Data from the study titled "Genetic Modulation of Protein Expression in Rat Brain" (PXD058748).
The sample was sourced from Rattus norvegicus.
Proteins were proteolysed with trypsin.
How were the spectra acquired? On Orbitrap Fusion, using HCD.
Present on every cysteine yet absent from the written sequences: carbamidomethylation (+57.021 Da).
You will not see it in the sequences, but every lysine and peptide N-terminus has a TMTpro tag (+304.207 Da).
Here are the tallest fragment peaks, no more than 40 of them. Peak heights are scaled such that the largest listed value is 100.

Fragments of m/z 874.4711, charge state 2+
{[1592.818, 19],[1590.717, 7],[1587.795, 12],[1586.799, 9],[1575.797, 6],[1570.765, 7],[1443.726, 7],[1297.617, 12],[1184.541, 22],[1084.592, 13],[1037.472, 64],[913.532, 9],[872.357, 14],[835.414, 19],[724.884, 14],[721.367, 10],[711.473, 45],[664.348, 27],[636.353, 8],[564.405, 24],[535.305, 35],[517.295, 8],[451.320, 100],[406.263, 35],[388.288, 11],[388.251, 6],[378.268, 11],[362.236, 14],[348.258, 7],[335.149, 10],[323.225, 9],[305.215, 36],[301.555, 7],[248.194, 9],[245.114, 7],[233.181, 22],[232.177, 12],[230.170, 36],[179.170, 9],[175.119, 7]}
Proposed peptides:
1. TEEGNSDFLK, probability 99%
Theoretical neutral mass: 1746.9285 Da
From protein: SOS Ras/Rho guanine nucleotide exchange factor 2 (Sos2, A0ABK0M1M3)
Observed mass: 1746.928 Da
Residues whose order the peaks leave open: S6-D7
Ion assignments: tag ion = 305.22, a1 = 378.27, b1 = 406.26, y1 = 451.32, b2-H2O = 517.30, b2 = 535.31, y2 = 564.41, a3 = 636.35, b3 = 664.35, y3 = 711.47, b4 = 721.37, b5 = 835.41, y5 = 913.53, b7 = 1037.47, y7 = 1084.59, b8 = 1184.54, b9 = 1297.62